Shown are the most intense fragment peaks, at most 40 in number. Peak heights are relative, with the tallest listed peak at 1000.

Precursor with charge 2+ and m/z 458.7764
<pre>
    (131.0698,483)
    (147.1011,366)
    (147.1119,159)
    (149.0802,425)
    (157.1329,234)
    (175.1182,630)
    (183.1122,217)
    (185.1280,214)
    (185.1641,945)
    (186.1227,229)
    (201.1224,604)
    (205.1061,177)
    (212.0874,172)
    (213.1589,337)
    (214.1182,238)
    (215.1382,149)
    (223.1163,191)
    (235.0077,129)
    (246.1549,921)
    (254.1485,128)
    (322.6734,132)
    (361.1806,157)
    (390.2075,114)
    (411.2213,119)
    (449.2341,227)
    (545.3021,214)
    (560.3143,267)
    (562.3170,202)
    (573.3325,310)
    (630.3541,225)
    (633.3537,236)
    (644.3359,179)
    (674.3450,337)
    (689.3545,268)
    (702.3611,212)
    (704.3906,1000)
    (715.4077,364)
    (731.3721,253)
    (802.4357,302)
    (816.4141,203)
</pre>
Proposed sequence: VIAALSNTK
Confidence: near certain
Molecular formula: C40H73N11O13; Monoisotopic mass: 915.5389 Da; Protein: Bromodomain adjacent to zinc finger domain protein 2B (Baz2b, A2AUY4); Residues: 407-415; Taxon: Mus musculus
Marked peaks: 147.1119 -> y1, 185.1641 -> a2, 213.1589 -> b2, 449.2341 -> y4, 562.3170 -> y5, 633.3537 -> y6, 704.3906 -> y7

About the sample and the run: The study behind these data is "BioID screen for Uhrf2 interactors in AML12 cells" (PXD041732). Origin (species): Mus musculus. The sample was digested using trypsin. The experiment used Q Exactive HF as its mass spectrometer.